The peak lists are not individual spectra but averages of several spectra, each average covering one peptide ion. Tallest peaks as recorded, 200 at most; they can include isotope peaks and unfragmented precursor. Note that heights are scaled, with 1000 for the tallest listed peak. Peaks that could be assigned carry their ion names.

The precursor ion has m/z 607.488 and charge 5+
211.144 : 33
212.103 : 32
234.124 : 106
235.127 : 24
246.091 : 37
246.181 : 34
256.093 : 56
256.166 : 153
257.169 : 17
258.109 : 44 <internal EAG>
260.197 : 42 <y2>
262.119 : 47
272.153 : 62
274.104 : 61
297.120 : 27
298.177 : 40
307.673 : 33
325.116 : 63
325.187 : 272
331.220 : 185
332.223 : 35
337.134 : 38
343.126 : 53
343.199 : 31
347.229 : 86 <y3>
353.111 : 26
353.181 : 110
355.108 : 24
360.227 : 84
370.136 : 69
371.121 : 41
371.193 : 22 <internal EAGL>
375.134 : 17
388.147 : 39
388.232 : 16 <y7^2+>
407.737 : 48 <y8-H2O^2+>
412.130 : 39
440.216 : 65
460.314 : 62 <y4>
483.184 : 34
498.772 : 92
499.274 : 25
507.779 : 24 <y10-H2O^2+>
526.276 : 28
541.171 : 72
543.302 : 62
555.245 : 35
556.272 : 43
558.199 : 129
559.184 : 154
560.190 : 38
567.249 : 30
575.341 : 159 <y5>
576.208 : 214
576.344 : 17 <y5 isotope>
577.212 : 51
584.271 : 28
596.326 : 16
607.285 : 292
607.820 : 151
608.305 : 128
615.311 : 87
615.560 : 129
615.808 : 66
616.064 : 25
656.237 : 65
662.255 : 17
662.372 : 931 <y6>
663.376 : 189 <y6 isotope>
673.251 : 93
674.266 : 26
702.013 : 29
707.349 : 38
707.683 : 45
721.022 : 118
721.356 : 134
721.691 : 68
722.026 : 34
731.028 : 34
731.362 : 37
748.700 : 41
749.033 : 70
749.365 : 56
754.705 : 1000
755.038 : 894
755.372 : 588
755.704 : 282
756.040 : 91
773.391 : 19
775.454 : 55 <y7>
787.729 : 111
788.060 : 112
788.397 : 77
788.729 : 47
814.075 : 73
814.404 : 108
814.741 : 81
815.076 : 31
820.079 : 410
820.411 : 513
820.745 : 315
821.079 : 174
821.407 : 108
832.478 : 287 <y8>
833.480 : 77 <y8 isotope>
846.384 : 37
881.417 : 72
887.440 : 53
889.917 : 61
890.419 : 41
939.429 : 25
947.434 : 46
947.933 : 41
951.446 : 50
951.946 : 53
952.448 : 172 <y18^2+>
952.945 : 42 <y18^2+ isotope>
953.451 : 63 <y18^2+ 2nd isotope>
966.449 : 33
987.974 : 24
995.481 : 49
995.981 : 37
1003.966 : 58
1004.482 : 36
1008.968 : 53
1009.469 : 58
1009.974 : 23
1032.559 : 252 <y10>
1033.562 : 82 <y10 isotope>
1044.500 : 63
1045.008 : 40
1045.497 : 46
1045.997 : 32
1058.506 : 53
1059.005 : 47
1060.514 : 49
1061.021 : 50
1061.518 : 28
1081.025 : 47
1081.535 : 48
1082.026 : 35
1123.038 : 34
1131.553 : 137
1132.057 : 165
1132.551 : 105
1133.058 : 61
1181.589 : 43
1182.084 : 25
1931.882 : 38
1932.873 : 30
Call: AGINYTTFFDN[+0.9840]GFN[+0.9840]DHGKEAGLSDLSLK (80%) or AGIN[+0.9840]YTTFFDN[+0.9840]GFNDHGKEAGLSDLSLK (5%)
The fragments leave the site open.

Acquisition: The origin of the sample is Escherichia coli. Fragmentation technique: HCD.